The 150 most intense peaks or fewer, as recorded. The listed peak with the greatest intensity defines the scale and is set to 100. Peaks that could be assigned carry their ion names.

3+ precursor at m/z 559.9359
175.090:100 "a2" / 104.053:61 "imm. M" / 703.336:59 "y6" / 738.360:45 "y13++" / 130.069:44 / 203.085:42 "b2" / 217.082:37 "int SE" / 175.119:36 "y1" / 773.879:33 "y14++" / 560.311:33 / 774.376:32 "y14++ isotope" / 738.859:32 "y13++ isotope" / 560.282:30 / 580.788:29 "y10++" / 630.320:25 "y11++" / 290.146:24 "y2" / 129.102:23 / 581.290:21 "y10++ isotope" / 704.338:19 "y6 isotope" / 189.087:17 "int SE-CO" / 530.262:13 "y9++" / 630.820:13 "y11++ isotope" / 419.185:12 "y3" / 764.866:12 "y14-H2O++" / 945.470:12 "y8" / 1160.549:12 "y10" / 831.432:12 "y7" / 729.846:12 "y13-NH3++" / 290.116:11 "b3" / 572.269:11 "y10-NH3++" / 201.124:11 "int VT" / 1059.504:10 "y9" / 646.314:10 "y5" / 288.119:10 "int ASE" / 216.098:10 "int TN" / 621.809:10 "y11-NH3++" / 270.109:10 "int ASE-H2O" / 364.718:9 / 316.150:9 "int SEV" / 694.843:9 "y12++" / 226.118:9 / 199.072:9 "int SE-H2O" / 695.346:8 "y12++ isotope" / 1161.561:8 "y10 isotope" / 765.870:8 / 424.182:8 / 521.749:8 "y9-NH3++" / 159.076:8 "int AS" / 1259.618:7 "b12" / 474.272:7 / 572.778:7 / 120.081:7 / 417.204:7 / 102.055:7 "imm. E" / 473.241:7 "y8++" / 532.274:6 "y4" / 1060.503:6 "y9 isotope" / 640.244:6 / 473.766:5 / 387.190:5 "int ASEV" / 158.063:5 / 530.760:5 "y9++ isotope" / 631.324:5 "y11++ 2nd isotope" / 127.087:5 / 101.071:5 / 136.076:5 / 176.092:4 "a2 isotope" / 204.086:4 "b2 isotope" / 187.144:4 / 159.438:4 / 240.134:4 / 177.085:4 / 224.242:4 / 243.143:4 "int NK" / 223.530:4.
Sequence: MASEVTNNKGNLEDR
Match confidence: near certain
Could also be: none
Mods: none; Monoisotopic mass: 1676.7788 Da; Explained intensity: 79%; Protein: DNA (cytosine-5)-methyltransferase 3B (Dnmt3b, O88509); Position in protein: 425-439; Protein's organism: Mus musculus; Order not shown by the fragments: none

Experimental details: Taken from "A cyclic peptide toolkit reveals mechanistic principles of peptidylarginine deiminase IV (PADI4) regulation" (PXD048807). The sample derives from Mus musculus. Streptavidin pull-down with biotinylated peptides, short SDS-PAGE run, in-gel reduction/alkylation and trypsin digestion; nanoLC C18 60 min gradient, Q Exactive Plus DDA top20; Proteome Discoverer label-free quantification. The sample: strain: E14 mouse embryonic stem cells; material: cell lysate; genotype: stable expression of human PADI4; extract: cyclic peptide pull-down. Proteins were digested with trypsin. Fragmentation type: HCD.